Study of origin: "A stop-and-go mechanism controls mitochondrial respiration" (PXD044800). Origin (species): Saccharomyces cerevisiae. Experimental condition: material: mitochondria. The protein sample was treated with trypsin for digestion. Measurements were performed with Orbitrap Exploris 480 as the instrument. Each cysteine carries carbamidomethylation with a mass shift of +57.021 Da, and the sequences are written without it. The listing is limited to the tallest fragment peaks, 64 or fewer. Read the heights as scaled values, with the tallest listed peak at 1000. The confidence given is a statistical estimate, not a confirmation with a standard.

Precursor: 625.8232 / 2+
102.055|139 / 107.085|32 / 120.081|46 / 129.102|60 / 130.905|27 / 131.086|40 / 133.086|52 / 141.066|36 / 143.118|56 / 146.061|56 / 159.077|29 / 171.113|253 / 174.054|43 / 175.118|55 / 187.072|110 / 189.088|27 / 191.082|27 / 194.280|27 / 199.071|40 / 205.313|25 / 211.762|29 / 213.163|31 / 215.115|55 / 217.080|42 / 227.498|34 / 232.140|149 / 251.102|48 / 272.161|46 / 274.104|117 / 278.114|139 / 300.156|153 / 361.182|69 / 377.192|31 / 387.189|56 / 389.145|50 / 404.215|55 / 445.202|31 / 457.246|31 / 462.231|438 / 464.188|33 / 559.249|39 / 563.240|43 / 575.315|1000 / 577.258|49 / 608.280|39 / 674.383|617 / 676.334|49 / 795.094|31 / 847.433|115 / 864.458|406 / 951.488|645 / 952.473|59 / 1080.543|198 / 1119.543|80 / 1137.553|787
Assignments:
- immonium E, 102.055
- a2, 143.118
- internal GE-CO, 159.077
- b2, 171.113
- y1, 175.118
- internal GE, 187.072
- internal ES-CO, 189.088
- internal ES-H2O, 199.071
- y2-NH3, 215.115
- internal ES, 217.080
- y2, 232.140
- a3, 272.161
- internal GES, 274.104
- internal SW[Trp->Kynurenin], 278.114
- b3, 300.156
- y3, 361.182
- b4, 387.189
- y4-NH3, 445.202
- y4, 462.231
- b5-H2O, 559.249
- y5, 575.315
- b5, 577.258
- y6, 674.383
- b6, 676.334
- y7-NH3, 847.433
- y7, 864.458
- y8, 951.488
- y9, 1080.543
- y10-H2O, 1119.543
- y10, 1137.553
Proposed peptides:
1) IGESW[Trp->Kynurenin]VITEGR (90%)
Modifications: oxidation to kynurenine on W5 | Chemical formula: C54H87N15O19 | Backbone bonds with an ion: 10 of 10 | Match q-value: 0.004 | Protein: Cytochrome c oxidase subunit 26, mitochondrial (COX26, Q2V2P9) | Residues: 24-34 | Taxon: Saccharomyces cerevisiae | Measured neutral mass: 1249.632 Da | Stretches of unproven order: none